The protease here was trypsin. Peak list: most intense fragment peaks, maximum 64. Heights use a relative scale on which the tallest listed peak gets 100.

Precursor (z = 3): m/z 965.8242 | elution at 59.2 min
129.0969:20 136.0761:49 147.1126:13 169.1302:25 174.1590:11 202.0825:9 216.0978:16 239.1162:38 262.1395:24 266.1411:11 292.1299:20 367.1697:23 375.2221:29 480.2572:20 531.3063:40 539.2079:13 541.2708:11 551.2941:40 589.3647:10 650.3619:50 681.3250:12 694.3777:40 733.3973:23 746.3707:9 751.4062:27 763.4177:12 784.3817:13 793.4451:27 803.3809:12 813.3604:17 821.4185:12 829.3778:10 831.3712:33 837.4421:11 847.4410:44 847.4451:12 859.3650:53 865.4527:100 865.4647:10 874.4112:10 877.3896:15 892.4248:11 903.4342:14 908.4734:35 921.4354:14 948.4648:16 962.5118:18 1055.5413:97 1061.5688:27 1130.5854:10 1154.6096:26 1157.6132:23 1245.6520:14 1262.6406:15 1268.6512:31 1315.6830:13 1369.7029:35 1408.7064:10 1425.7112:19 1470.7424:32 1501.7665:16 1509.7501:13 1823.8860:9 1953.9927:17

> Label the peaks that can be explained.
{"147.11": "y1", "262.14": "y2", "375.22": "y3", "694.38": "y6", "793.45": "y7", "908.47": "y8", "1055.54": "y9", "1154.61": "y10", "1268.65": "y11", "1369.70": "y12", "1470.74": "y13", "239.12": "b2", "367.17": "b3", "480.26": "b4", "551.29": "b5", "650.36": "b6", "751.41": "b7", "865.45": "b8", "962.51": "b9", "1061.57": "b10", "1262.64": "b12", "1425.71": "b13", "733.40": "b7-H2O", "847.44": "b8-H2O", "1130.59": "b11-H2O", "1823.89": "b17-NH3", "202.08": "SN internal", "216.10": "TN internal", "136.08": "imm(Y)"}

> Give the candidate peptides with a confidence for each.
THQLAVTNPVSNYTTNVFDVYGVIDK (secure)

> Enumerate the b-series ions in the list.
b2, b3, b4, b5, b6, b7, b8, b9, b10, b12 and b13.

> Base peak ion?
Identity of m/z 865.4527: b8 - the first 8 residues (THQLAVTN), charge 1+.